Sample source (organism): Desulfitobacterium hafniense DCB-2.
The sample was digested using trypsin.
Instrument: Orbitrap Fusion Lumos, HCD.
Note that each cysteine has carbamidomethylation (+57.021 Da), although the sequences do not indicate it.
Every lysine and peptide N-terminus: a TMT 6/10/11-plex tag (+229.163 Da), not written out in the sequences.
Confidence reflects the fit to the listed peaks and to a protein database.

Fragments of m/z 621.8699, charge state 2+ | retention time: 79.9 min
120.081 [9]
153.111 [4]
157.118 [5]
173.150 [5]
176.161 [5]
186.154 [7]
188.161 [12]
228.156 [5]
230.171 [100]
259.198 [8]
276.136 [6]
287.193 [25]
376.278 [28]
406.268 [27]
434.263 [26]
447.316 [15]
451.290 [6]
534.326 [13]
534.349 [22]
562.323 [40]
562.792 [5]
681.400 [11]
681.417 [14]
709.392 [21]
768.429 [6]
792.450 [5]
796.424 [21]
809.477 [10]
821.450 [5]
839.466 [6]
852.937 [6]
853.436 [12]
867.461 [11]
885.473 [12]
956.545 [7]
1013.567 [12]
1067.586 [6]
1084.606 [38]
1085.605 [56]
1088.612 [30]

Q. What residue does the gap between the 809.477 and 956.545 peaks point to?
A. Observed difference: 147.068. Matching residue: phenylalanine (F). Residue mass: 147.068.

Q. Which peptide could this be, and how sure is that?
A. GFQFSAK (prob. 0.99)

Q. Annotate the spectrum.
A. intact tag = 230.17; b3 = 562.32; y1 = 376.28; a2 = 406.27; b2 = 434.26; b1 = 287.19; y3 = 534.35; b4 = 709.39; b5 = 796.42; y2 = 447.32; y4 = 681.42; a3 = 534.33; b6 = 867.46; a4 = 681.40; y5 = 809.48; Imm-F = 120.08; a1 = 259.20; y6 = 956.55; internal FQ = 276.14; a5 = 768.43; a6 = 839.47; y5-NH3 = 792.45